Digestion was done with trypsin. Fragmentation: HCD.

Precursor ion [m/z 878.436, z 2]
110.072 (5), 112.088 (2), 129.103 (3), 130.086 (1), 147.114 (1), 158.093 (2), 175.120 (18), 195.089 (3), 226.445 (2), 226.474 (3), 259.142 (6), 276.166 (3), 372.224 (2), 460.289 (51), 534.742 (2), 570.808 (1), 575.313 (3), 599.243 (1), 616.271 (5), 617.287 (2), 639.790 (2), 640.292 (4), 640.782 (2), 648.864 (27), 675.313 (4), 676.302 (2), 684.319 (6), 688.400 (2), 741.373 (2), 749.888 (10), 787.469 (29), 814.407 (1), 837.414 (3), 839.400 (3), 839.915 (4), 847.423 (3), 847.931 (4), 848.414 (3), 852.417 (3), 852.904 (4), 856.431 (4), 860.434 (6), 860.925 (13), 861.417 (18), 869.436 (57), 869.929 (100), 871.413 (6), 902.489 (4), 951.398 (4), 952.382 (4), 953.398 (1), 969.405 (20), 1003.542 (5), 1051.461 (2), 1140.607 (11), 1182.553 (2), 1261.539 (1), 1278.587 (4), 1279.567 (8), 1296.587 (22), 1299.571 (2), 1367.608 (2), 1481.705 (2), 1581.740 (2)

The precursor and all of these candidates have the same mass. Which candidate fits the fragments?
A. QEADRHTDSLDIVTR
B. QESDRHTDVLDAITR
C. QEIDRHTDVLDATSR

QESDRHTDVLDAITR, option B.

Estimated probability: 0.99
Peak assignments: 175.12 y1 +R, 276.17 y2 +T, 460.29 y4 +AI, 575.31 y5 +D, 688.40 y6 +L, 787.47 y7 +V, 902.49 y8 +D, 1003.54 y9 +T, 1140.61 y10 +H, 570.81 y10++, 648.86 y11++ +R, 749.89 y13++ +SD, 814.41 y14++ +E, 616.27 b5, 969.41 b8 +HTD, 534.74 b9++ +V, 1296.59 b11 +LD, 1367.61 b12 +A, 684.32 b12++, 1581.74 b14 +IT, 158.09 y1-NH3, 259.14 y2-NH3, 372.22 y3-NH3, 741.37 y13-NH3++, 599.24 b5-NH3, 951.40 b8-H2O, 952.38 b8-NH3, 1051.46 b9-NH3, 1278.59 b11-H2O, 1279.57 b11-NH3, 639.79 b11-H2O++, 640.29 b11-NH3++, 675.31 b12-H2O++, 869.44 p-H2O++, 869.93 p-NH3++, 110.07 imm. H, 112.09 imm. R-NH3